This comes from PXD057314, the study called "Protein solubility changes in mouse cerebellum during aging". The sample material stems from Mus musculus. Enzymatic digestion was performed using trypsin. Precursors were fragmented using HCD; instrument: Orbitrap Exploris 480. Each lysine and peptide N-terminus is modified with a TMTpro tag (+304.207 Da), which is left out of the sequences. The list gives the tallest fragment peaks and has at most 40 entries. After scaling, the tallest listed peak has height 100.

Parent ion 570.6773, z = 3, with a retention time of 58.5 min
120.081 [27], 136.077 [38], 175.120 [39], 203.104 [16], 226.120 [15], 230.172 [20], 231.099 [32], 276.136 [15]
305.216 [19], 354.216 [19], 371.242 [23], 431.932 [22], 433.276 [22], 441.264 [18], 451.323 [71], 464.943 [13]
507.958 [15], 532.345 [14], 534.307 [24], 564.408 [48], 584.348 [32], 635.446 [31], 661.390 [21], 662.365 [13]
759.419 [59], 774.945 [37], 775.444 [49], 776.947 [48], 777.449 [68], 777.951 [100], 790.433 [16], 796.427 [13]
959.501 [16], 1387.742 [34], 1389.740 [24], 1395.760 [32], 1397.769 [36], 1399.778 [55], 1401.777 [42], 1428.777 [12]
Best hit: QVEEAERLK
Reliability: firm
Other contenders: -
Modifications: only the fixed ones; Formula: C62[13C]14H130N16[15N]4O23; Calculated mass: 1708.9969 Da; Bond coverage: 6 of 8; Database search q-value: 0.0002; Organism: Mus musculus
What each peak is: 305.216 cleaved tag; 433.276 b1; 451.323 y1; 532.345 b2; 564.408 y2; 661.390 b3; 790.433 b4